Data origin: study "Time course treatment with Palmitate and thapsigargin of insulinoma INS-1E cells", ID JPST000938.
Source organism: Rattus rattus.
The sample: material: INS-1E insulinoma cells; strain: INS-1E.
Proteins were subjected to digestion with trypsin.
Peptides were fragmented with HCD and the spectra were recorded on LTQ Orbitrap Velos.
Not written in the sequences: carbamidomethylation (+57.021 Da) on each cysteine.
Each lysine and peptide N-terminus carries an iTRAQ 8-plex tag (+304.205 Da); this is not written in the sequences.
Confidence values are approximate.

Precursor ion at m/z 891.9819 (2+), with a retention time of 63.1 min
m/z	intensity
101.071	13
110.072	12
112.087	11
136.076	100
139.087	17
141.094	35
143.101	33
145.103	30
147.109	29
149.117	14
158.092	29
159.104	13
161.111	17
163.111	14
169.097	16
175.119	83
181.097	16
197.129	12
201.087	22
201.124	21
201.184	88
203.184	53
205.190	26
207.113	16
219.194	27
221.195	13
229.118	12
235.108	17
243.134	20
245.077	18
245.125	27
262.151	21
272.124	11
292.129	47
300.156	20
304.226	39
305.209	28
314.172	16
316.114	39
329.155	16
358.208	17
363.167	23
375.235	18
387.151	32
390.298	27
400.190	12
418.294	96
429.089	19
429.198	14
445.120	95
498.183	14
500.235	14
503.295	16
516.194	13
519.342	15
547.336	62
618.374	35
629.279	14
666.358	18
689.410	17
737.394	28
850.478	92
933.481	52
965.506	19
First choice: LEAAEDIAYQLSR - very strong
Modifications: only the fixed ones; Formula: C71[13C]7H127N20[15N]O26; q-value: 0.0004; Observed mass: 1781.949 Da
Peaks accounted for:
immonium Y	136.076
b1	418.294
y7	850.478
y1	175.119
b2	547.336
b6	933.481
internal-YQ	292.129
internal-AED	316.114
b3	618.374
internal-AAED	387.151
y1-NH3	158.092
y6	737.394
cleaved tag	305.209
a1	390.298
y2-NH3	245.125
internal-AYQ	363.167
internal-EA	201.087
y2	262.151
internal-LS	201.124
internal-DIA	300.156
y8	965.506
internal-ED	245.077
y5	666.358
y3	375.235
b4	689.410
internal-AY	235.108
y3-NH3	358.208
y4	503.295
internal-AY-CO	207.113
a2	519.342
internal-AEDI	429.198
immonium Q	101.071
internal-DI	229.118
immonium R-NH3	112.087
internal-EAA	272.124